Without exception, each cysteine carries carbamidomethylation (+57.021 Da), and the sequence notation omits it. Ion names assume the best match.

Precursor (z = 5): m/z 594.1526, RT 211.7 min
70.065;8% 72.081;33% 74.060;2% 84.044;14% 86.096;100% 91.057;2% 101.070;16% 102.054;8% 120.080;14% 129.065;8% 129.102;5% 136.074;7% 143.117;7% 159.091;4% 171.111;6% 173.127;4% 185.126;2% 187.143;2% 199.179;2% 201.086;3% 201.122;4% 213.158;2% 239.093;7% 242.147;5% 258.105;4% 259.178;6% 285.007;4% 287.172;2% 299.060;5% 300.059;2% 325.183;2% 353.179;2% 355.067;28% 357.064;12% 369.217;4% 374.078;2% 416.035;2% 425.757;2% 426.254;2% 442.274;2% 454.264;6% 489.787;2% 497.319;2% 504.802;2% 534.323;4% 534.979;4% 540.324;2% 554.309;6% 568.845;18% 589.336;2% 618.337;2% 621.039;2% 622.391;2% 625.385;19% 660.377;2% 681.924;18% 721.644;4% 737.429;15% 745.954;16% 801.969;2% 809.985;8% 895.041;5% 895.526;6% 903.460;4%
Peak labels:
m/z 74.06: y_1++
m/z 497.32: y_4
m/z 895.53: y_7
m/z 568.85: y_10++
m/z 625.39: y_11++
m/z 681.92: y_12++
m/z 745.95: y_13++
m/z 809.99: y_14++
m/z 540.32: y_14+++
m/z 895.04: y_16++
m/z 622.39: b_6
m/z 737.43: b_7
m/z 369.22: b_7++
m/z 425.76: b_8++
m/z 454.26: b_9++
m/z 489.79: b_10++
m/z 554.31: b_11++
m/z 618.34: b_13++
m/z 129.10: y_1-H2O
m/z 129.07: internal GA
m/z 143.12: internal LG-CO
m/z 171.11: internal LG
m/z 185.13: internal AL
m/z 201.09: internal AE
m/z 242.15: internal LQ
m/z 258.11: internal GAE
m/z 70.07: immonium P
m/z 72.08: immonium V
m/z 84.04: immonium E-H2O
m/z 86.10: immonium L/I
m/z 101.07: immonium Q
m/z 102.05: immonium E
Likeliest peptide: VVRVPADLGAEAGLQQLLGALRELPRPK, 0.99
Modifications: none | Calculated monoisotopic mass: 2965.7189 Da | Precursor error: +2.6 ppm | Explained intensity: 71% | Protein match: Sepiapterin reductase (SPR, P35270) | Residues: 63-90 | Organism: Homo sapiens | Order taken from the database: V1-A6, G19-L21, R22-L24, P25-P27

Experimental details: Sample source (organism): Homo sapiens. The study maps where in the cell proteins are degraded by the proteasome in U2OS osteosarcoma cells. It combines proteasome inhibitor treatment with SILAC quantitative proteomics and subcellular fractionation into nuclear, cytosolic, membrane and cytoskeletal compartments, followed by protein or peptide fractionation before LC-MS. The sample: strain: U2OS; material: cells; method: SILAC labelling, Q Exactive. Peptides were produced with trypsin as the protease. Fragmentation: HCD.